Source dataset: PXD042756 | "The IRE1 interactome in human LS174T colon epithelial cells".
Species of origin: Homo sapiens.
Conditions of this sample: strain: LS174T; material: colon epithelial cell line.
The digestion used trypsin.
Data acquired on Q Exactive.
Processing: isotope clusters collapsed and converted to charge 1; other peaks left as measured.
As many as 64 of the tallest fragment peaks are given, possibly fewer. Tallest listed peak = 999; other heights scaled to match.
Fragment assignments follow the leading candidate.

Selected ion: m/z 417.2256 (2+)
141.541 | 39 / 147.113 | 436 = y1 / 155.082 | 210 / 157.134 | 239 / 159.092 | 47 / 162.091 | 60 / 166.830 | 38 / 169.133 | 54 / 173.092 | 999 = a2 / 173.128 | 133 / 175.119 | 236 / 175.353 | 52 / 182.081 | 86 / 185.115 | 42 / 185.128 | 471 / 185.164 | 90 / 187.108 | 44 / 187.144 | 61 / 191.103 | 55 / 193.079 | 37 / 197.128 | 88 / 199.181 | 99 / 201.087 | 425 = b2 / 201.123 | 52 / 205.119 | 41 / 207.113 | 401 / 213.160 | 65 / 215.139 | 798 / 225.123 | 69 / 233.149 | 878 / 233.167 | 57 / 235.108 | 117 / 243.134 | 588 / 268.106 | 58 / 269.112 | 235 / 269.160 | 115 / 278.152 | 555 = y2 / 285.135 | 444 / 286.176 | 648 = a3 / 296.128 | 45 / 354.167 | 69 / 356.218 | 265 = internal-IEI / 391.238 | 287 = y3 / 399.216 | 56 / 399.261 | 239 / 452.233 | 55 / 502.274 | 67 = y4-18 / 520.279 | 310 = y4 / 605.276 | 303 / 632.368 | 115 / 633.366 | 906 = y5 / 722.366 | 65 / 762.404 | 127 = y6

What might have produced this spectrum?
AEIEIMK [0.99]

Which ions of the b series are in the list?
b2.